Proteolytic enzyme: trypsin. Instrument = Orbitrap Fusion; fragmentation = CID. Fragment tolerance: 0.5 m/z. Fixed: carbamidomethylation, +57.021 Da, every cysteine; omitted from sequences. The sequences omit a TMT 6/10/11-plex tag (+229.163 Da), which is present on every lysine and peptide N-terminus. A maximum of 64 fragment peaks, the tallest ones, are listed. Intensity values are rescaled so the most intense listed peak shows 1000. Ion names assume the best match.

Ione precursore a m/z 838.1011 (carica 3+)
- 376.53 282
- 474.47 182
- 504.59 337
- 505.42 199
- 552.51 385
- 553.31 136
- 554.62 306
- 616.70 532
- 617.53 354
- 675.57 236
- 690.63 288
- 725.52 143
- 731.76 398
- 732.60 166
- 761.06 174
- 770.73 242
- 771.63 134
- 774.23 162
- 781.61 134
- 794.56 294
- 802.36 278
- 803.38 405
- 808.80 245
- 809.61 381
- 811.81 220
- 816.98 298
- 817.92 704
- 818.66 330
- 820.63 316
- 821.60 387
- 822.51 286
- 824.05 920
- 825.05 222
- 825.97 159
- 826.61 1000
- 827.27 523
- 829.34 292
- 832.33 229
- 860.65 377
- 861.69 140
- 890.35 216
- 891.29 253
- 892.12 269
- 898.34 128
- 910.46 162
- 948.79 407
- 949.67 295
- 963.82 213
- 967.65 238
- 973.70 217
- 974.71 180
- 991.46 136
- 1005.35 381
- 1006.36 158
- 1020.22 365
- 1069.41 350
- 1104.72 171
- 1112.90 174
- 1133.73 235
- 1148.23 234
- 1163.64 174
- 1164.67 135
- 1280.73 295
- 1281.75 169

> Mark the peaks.
y1 376.53; y2 504.59; y4 731.76; y5 860.65; y6 973.70; y7 1133.73; y8 1280.73; y11++ 802.36; b6 910.46; b7 967.65; b8 1104.72; b10++ 690.63; b11++ 770.73; b12++ 827.27; b14++ 948.79; b15++ 1005.35; b16++ 1069.41; b4 or b9++ 616.70; precursor-H2O+++ 832.33; y4 13C 732.60; y5 13C 861.69; y8 13C 1281.75

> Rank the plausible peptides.
SAIDMYGHQFCIENLQK - 0.99

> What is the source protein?
Acetyl-CoA carboxylase 1 (Acaca, Q5SWU9), residues 1105 to 1121.

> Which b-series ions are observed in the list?
b6, b7, b8, b10, b11, b12, b14, b15 and b16.

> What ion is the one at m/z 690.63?
m/z 690.63 is identified as b10++, representing the first 10 residues (SAIDMYGHQF), charge 2+.

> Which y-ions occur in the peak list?
y1, y2, y4, y5, y6, y7, y8 and y11.